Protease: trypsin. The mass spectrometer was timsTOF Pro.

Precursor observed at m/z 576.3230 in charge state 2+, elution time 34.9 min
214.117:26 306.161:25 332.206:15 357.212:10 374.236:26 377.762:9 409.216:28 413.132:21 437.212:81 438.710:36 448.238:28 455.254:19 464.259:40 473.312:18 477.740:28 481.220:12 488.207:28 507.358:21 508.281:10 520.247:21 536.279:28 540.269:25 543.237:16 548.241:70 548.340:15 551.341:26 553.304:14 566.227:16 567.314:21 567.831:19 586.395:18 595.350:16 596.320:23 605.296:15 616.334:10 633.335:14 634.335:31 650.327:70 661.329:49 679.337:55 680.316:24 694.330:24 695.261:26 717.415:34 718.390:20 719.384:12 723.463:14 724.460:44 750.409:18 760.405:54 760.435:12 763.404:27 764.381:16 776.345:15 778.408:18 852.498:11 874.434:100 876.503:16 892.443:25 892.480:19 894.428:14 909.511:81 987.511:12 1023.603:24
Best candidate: EIGEHLVNIK
Match confidence: 0.99
Mods: none; Formula: C51H86N14O16; Precursor error: -2.8 ppm; Cleavages seen: 7 of 9; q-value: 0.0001; Precursor neutral mass: 1150.631 Da
Fragment annotation:
214.117 26 ?
306.161 25 ?
332.206 15 ?
357.212 10 y3-NH3
374.236 26 y3
377.762 9 ?
409.216 28 ?
413.132 21 ?
437.212 81 internal-IGEH
438.710 36 ?
448.238 28 ?
455.254 19 y8++
464.259 40 internal-HLVN
473.312 18 y4
477.740 28 ?
481.220 12 ?
488.207 28 ?
507.358 21 ?
508.281 10 ?
520.247 21 ?
536.279 28 ?
540.269 25 ?
543.237 16 ?
548.241 70 b5-H2O
548.340 15 ?
551.341 26 ?
553.304 14 ?
566.227 16 ?
567.314 21 parent-H2O++
567.831 19 ?
586.395 18 y5
595.350 16 ?
596.320 23 ?
605.296 15 ?
616.334 10 ?
633.335 14 ?
634.335 31 ?
650.327 70 ?
661.329 49 b6-H2O
679.337 55 b6
680.316 24 ?
694.330 24 ?
695.261 26 ?
717.415 34 ?
718.390 20 ?
719.384 12 ?
723.463 14 y6
724.460 44 ?
750.409 18 a7
760.405 54 b7-H2O
760.435 12 ?
763.404 27 ?
764.381 16 ?
776.345 15 ?
778.408 18 b7
852.498 11 y7
874.434 100 b8-H2O
876.503 16 ?
892.443 25 b8
892.480 19 y8-NH3
894.428 14 ?
909.511 81 y8
987.511 12 b9-H2O
1023.603 24 ?